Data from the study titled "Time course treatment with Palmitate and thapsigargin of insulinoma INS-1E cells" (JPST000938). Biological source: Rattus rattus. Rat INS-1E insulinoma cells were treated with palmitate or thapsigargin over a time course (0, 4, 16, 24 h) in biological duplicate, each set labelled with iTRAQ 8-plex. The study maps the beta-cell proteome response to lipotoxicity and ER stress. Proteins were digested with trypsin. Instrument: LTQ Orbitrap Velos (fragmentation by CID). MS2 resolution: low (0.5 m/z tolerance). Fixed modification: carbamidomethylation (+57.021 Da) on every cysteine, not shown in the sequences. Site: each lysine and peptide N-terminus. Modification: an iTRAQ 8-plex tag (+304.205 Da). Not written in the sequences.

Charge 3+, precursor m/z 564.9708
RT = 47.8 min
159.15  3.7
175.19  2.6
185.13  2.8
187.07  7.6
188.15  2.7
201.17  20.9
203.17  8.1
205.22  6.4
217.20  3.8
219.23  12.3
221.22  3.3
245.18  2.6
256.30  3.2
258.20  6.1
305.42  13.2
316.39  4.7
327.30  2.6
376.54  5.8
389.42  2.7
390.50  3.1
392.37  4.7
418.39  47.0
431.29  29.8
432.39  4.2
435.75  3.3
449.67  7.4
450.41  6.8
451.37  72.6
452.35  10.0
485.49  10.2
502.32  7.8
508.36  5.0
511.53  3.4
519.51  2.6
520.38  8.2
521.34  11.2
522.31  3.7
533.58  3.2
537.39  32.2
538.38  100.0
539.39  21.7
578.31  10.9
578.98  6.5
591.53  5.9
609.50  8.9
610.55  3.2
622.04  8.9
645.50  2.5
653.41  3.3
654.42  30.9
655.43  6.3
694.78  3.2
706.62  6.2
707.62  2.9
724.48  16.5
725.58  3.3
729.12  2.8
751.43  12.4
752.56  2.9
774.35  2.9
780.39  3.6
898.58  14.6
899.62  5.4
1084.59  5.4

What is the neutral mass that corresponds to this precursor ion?
M = (m/z − 1.00728) × 3 = 1691.891 Da.

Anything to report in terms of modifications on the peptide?
The answer is no.

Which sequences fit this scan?
* SFDPFADASK, 0.99

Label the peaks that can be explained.
451.37 is y1, 538.38 is y2, 609.50 is y3, 305.42 is y3^2, 724.48 is y4, 392.37 is b1, 654.42 is b3, 751.43 is b4, 898.58 is b5, 485.49 is b6^2, 1084.59 is b7, 622.04 is b9^2, 591.53 is y3-H2O, 520.38 is y7^2 or y2-H2O, 521.34 is b2-H2O or y2-NH3, 452.35 is y1 M+1, 610.55 is y3 M+1, 655.43 is b3 M+1, 725.58 is y4 M+1, 752.56 is b4 M+1, 899.62 is b5 M+1

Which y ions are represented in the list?
y1, y2, y3 and y4.

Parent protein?
SUI1 domain-containing protein (LOC102551744, A0ABK0L515, Rattus norvegicus), residues 20 to 29 (shared; other genes: 1).

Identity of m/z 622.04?
What appears at m/z 622.04 is b9^2, namely the first 9 residues (SFDPFADAS), charge 2+.